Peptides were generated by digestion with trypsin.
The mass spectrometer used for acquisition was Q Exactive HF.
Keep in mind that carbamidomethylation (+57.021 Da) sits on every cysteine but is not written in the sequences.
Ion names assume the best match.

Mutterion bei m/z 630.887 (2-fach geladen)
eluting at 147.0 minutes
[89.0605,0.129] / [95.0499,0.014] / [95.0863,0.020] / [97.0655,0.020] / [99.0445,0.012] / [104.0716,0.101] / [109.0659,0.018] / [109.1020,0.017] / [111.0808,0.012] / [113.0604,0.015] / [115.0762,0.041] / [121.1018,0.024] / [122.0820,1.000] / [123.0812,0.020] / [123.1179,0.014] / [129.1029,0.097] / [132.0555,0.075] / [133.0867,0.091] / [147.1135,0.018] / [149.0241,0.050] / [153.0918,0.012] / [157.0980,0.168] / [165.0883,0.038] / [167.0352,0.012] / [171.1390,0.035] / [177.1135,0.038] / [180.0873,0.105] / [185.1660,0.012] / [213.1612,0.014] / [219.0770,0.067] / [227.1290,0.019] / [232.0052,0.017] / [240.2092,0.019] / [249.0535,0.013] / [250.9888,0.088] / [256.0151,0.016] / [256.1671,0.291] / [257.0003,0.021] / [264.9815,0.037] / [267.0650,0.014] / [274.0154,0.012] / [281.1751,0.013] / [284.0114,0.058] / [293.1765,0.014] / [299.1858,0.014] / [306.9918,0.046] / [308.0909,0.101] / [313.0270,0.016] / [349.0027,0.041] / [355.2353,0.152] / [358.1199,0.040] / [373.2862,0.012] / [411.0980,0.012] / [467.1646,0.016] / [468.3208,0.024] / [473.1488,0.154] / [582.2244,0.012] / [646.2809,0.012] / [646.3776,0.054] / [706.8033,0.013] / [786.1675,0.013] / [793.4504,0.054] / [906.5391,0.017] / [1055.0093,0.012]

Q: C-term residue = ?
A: K, that is, lysine.

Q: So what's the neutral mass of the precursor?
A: 1259.759 Da = 2 × (m/z − 1.00728).

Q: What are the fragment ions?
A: 129.10 a1, 147.11 y1, 157.10 b1, 256.17 b2, 355.24 b3, 373.29 y3, 468.32 b4, 646.38 y6, 793.45 y7, 906.54 y8

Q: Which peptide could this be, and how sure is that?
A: (carb)-LVVLFGSEILK
P(correct): 0.90

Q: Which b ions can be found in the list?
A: b1, b2, b3 and b4.

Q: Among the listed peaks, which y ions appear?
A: y1, y3, y6, y7 and y8.

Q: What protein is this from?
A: Transaldolase (A0A4D5RZJ8, Ixodes scapularis), residues 87 to 97; number of other genes with the same peptide: 2.

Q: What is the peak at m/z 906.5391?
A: The peak at m/z 906.5391 comes from y8, that is, the last 8 residues (LFGSEILK), charge 1+.